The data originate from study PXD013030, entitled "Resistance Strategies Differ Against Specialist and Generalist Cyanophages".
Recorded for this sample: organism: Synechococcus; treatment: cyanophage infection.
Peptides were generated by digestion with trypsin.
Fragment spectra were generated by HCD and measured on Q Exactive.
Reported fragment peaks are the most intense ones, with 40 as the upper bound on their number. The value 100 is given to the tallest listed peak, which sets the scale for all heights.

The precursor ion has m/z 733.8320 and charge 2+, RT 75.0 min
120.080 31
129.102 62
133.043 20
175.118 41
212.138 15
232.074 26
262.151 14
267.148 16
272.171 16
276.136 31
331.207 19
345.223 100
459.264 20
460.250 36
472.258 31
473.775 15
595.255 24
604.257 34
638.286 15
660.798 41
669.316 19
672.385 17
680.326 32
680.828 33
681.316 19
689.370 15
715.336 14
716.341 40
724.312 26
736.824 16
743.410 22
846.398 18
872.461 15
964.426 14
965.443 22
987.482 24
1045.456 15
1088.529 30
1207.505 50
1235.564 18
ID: KM[+15.9949]PVTTGDC[+57.0215]SNIAG
Estimated confidence: leaning, 80%
Next best: none close
Precursor neutral mass: 1465.649 Da
Annotated peaks: {"imm(C(cam))": 133.043, "b2-CH4SO": 212.138, "b2": 276.136, "b4": 472.258, "b11-H2O^2": 595.255, "b11^2": 604.257, "b12^2": 660.798, "b8": 846.398, "b11": 1207.505}